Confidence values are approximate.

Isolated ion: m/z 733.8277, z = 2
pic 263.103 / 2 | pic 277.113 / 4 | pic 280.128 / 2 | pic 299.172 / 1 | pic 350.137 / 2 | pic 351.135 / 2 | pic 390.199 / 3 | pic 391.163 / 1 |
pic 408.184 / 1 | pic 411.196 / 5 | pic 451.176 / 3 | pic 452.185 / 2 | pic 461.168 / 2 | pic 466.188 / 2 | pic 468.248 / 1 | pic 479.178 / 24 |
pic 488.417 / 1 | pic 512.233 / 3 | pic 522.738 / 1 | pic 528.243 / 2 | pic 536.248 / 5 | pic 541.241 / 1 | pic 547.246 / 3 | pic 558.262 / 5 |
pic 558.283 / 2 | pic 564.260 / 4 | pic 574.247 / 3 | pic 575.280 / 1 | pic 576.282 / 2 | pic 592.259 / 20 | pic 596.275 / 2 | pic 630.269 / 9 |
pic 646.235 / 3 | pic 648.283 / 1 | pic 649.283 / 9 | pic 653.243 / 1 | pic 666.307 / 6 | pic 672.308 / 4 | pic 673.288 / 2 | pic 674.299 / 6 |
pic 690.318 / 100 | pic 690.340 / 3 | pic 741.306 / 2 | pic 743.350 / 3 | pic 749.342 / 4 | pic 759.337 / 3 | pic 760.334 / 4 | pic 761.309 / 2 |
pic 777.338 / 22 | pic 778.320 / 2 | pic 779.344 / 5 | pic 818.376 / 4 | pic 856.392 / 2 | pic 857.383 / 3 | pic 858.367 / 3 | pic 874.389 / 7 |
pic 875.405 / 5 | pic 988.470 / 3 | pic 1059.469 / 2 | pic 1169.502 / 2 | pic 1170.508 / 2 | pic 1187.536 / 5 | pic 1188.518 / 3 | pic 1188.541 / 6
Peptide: SDFELGQPGQGAFN [99%]
PTMs: none
Mass error: -4.4 ppm
Matched intensity: 74%
Backbone bonds with an ion: 9 of 13
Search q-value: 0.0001
Taxon: Caulobacter vibrioides
Observed mass: 1465.641 Da
Order not fixed by the main ion series: S1-F3, G11-A12, F13-N14
Ions assigned: 280.128 (y2+ +FN) | 408.184 (y4+ +GA) | 536.248 (y5+ +Q) | 690.318 (y7+ +PG) | 818.376 (y8+ +Q) | 875.405 (y9+ +G) | 988.470 (y10+ +L) | 350.137 (b3+ +SDF) | 479.178 (b4+ +E) | 592.259 (b5+ +L) | 649.283 (b6+ +G) | 777.338 (b7+ +Q) | 874.389 (b8+ +P) | 1059.469 (b10+ +GQ) | 1187.536 (b12+ +GA) | 263.103 (y2-NH3+) | 391.163 (y4-NH3+) | 673.288 (y7-NH3+) | 858.367 (y9-NH3+) | 461.168 (b4-H2O+) | 574.247 (b5-H2O+) | 759.337 (b7-H2O+) | 856.392 (b8-H2O+) | 857.383 (b8-NH3+) | 1169.502 (b12-H2O+) | 1170.508 (b12-NH3+) | 749.342 (a7+) | 299.172 (int(LGQ)) | 390.199 (int(FEL)) | 411.196 (int(QPGQ)) | 558.262 (int(PGQGAF)) | 1188.541 (b12+ isotope)

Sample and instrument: Organism of origin: Caulobacter vibrioides NA1000. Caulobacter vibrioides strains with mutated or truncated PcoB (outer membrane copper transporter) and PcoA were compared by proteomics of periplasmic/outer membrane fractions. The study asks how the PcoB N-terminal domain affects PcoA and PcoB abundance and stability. Recorded for this sample: strain: NA1000; medium: PYE. Enzyme: trypsin. Acquisition instrument: timsTOF Pro.